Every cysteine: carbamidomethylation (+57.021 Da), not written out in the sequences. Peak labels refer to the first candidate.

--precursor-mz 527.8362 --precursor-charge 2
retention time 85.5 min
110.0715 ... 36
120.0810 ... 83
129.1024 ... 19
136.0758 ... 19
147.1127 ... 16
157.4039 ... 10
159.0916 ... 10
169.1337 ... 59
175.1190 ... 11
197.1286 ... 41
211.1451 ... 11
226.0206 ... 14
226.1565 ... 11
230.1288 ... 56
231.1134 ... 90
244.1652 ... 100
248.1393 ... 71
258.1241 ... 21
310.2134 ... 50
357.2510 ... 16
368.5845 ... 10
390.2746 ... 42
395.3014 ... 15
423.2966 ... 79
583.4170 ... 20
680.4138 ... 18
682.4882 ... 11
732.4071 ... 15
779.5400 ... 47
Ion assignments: 147.1127 -> y1 +K, 244.1652 -> y2 +P, 357.2510 -> y3 +L, 583.4170 -> y5 +IL, 682.4882 -> y6 +V, 779.5400 -> y7 +P, 390.2746 -> y7++, 129.1024 -> y1-H2O, 226.1565 -> y2-H2O, 258.1241 -> b2-H2O, 680.4138 -> b6-H2O, 248.1393 -> a2, 169.1337 -> int. PV-CO, 197.1286 -> int. PV, 211.1451 -> int. LP, 310.2134 -> int. PVI, 423.2966 -> int. PVIL, 120.0810 -> immonium F
Proposed peptide: QFPVILLPK [0.99]
Molecular formula: C53H87N11O11
Monoisotopic mass: 1053.6587 Da
Precursor mass error: -0.8 ppm
Bond coverage: 6 of 8
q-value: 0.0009

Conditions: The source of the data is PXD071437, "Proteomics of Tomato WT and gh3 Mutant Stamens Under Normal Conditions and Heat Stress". organism=Solanum lycopersicum. Recorded for this sample: strain: Micro-Tom; material: stamens from 10 mm floral buds. Protein cleavage by trypsin. Measured on Q Exactive.